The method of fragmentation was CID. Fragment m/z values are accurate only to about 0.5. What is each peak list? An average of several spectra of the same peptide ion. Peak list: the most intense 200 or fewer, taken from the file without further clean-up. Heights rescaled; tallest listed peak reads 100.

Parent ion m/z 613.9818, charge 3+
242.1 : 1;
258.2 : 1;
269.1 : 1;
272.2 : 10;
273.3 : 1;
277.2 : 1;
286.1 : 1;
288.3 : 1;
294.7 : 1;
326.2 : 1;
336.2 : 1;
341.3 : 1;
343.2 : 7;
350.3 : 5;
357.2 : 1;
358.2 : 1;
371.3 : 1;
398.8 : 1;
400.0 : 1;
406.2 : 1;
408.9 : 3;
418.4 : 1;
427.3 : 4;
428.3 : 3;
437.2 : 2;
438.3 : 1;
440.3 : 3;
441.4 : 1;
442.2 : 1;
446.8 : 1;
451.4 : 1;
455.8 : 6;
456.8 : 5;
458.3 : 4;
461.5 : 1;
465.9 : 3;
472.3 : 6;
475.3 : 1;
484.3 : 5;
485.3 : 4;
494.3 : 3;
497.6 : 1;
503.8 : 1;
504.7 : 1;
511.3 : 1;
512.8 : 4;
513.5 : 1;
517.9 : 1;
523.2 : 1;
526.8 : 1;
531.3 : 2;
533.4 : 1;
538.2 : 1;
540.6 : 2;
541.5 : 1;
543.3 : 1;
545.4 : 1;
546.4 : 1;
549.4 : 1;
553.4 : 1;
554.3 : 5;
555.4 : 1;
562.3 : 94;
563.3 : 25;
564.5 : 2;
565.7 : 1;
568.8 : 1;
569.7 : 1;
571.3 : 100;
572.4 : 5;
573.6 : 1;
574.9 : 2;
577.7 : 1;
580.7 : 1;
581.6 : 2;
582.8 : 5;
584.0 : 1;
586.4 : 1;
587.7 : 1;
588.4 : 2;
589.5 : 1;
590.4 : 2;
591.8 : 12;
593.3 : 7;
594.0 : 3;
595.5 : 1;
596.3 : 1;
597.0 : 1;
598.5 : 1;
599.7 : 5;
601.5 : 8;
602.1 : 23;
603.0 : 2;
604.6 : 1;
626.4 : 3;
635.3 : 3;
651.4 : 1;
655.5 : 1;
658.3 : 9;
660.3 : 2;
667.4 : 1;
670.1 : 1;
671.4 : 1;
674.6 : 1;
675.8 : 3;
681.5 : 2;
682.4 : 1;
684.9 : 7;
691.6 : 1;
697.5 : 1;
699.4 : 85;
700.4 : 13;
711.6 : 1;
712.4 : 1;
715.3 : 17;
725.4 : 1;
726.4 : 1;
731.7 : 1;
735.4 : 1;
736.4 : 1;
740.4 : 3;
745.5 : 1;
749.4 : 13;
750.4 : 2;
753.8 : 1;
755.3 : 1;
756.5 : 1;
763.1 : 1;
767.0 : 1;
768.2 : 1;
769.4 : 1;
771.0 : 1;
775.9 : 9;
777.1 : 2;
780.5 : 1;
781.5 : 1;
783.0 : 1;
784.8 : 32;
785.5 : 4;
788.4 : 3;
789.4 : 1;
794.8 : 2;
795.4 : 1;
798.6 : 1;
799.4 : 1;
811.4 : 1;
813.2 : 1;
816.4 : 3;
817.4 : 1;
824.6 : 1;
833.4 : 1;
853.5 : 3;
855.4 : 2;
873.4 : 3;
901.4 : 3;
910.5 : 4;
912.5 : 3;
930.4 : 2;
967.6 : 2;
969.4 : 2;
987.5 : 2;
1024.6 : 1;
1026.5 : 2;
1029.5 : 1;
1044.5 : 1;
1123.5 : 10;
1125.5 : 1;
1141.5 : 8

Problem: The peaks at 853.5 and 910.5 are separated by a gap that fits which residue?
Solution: The peaks are 57.0 apart, matching glycine (G) with residue mass 57.0.

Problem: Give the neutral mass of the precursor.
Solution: Take the m/z, subtract 1.00728, multiply what remains by 3, and you get 1838.924 Da.

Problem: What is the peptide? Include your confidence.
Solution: RTLSLQPGGGGTGGEEAPR 0.99

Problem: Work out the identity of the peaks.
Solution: 272.2 y2, 437.2 y9²⁺, 440.3 b4-H2O, 441.4 b4-H2O isotope, 455.8 b9²⁺, 458.3 b4, 465.9 y10²⁺, 472.3 y4, 484.3 b10²⁺, 494.3 y11²⁺, 512.8 b11²⁺, 562.3 y13-H2O²⁺, 571.3 b5 or y13²⁺, 591.8 b13²⁺, 635.3 y14²⁺, 658.3 y6, 684.9 b15²⁺, 699.4 b6, 700.4 b6 isotope, 715.3 y7, 749.4 b16²⁺, 775.9 b17-H2O²⁺, 784.8 b17²⁺, 816.4 y8, 817.4 y8 isotope, 853.5 b8, 855.4 y9-H2O, 873.4 y9, 910.5 b9, 930.4 y10, 967.6 b10, 969.4 y11-H2O, 1123.5 y13-H2O, 1141.5 y13

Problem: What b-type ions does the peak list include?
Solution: b4, b6, b8, b9, b10, b11, b13, b15, b16 and b17.